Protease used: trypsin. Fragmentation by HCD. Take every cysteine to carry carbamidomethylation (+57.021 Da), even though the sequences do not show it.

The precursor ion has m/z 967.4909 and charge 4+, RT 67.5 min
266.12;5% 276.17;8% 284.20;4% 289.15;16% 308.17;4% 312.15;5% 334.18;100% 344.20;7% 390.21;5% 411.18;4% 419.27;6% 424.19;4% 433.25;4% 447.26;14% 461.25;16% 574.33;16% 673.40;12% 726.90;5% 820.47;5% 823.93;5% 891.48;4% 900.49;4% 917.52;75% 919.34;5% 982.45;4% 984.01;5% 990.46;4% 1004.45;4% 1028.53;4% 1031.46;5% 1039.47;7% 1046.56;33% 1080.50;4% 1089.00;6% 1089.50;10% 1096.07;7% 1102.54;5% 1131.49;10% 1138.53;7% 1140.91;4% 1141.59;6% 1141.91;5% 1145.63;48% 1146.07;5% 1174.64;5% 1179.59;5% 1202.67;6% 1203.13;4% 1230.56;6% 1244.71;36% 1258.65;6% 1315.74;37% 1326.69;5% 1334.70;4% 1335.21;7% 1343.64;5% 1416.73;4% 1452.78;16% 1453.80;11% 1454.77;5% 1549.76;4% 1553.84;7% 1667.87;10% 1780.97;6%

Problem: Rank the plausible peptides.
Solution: AYVIVNDSCYHQLVTHWLNTHAVVEPFVIATNR
Conf.: 99%
Could also be: none close

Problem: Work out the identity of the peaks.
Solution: 334.18 is b_3 | 917.52 is y_8 | 1145.63 is y_10 | 1315.74 is y_12 | 1244.71 is y_11 | 1046.56 is y_9 | 1452.78 is y_13 | 574.33 is y_5 | 461.25 is y_4 | 447.26 is b_4 | 673.40 is y_6 | 1667.87 is y_15 | 344.20 is internal PFV | 1553.84 is y_14 | 419.27 is a_4 | 1780.97 is y_16 | 820.47 is y_7 | 390.21 is y_3 | 266.12 is internal HQ | 726.90 is y_13^2 | 1140.91 is y_29^3 | 1004.45 is b_9-18 | 284.20 is internal VIA | 308.17 is internal HAV | 900.49 is y_8-17 | 424.19 is internal NTHA

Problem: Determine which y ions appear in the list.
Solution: y3, y4, y5, y6, y7, y8, y9, y10, y11, y12, y13, y14, y15, y16 and y29.

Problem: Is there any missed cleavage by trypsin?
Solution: None present.